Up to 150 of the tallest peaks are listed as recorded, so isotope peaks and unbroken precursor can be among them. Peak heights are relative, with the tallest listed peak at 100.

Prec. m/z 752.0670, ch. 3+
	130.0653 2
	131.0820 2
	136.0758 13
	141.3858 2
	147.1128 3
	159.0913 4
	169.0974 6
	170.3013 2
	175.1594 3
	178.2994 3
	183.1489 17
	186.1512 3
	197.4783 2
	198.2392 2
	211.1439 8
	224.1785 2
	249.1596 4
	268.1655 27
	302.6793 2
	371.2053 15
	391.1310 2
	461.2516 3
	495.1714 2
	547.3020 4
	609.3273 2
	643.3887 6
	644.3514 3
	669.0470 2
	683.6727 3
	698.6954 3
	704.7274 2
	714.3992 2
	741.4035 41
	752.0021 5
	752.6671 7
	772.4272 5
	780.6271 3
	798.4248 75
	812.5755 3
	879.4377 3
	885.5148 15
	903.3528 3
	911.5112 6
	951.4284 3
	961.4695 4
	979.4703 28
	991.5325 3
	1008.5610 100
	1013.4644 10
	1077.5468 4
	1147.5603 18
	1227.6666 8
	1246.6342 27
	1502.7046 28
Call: AS[+27.9949]PSPTDPVVPAVPIGPPPAGFR
Confidence: 15%
Also possible: ASPS[+27.9949]PTDPVVPAVPIGPPPAGFR - 15%; ASPSPT[+27.9949]DPVVPAVPIGPPPAGFR - 10%; none of these - 60%
Peaks accounted for under the best match:
* 547.3020 = y5
* 644.3514 = y6
* 741.4035 = y7
* 371.2053 = y7++
* 798.4248 = y8
* 911.5112 = y9
* 1008.5610 = y10
* 979.4703 = b10
* 1147.5603 = b12
* 1246.6342 = b13
* 991.5325 = y10-NH3
* 961.4695 = b10-H2O
* 169.0974 = int PA
* 183.1489 = int PI-CO
* 211.1439 = int PI
* 268.1655 = int VPA
* 609.3273 = int PTDPVV

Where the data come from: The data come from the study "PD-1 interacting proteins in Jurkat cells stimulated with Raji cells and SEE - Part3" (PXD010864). Sample species: Homo sapiens. Conditions of this sample: strain: Jurkat T cells with Raji B cells; material: cell lysate; extract: Strep-Tactin affinity purification of PD-1 complexes. Cleaved with trypsin. The data come from Orbitrap Fusion Lumos. The software merged each recognised isotope cluster into one peak at charge 1.